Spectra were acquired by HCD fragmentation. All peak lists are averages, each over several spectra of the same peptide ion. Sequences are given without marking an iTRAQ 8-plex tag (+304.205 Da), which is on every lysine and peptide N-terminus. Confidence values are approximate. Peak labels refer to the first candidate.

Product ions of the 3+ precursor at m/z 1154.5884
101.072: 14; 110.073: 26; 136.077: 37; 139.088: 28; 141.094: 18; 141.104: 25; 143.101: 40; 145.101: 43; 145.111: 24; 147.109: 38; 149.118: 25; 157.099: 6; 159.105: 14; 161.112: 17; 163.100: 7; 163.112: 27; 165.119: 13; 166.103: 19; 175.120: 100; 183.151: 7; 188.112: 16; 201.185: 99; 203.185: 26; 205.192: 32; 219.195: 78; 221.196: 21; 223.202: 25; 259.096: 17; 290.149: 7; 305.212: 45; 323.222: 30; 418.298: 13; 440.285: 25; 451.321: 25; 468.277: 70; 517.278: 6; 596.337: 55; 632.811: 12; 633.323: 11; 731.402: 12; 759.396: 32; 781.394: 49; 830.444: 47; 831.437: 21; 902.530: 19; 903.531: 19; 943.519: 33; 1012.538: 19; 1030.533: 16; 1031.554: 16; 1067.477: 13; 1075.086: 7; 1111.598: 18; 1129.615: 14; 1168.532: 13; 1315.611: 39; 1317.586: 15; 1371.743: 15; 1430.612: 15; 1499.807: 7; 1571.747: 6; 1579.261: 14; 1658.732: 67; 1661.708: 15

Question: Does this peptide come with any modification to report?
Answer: No, nothing to report.

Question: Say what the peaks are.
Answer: 101.072: imm Q, 136.077: imm Y, 175.120: y1, 290.149: y2, 305.212: cleaved tag, 440.285: a1, 468.277: b1, 517.278: y4, 596.337: b2, 731.402: a3, 759.396: b3, 781.394: y6, 830.444: b4, 831.437: b4 13C, 902.530: b10²⁺, 943.519: b5, 1012.538: b6-H2O, 1030.533: b6, 1067.477: y9, 1111.598: b7-H2O, 1129.615: b7, 1168.532: y10, 1315.611: y11, 1371.743: b9, 1430.612: y12, 1658.732: y14

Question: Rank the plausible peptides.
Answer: YQYALSVLEKPMDFTGNDTYNLDR
Confidence: 99%
Not ruled out: none

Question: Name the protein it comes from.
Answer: Tail-specific protease (prc, P23865), residues 127 to 150.

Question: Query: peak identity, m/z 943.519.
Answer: m/z 943.519 is identified as b5, representing the first 5 residues (YQYAL), charge 1+.

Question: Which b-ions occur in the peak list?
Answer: b1, b2, b3, b4, b5, b6, b7, b9 and b10.

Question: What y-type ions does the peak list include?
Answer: y1, y2, y4, y6, y9, y10, y11, y12 and y14.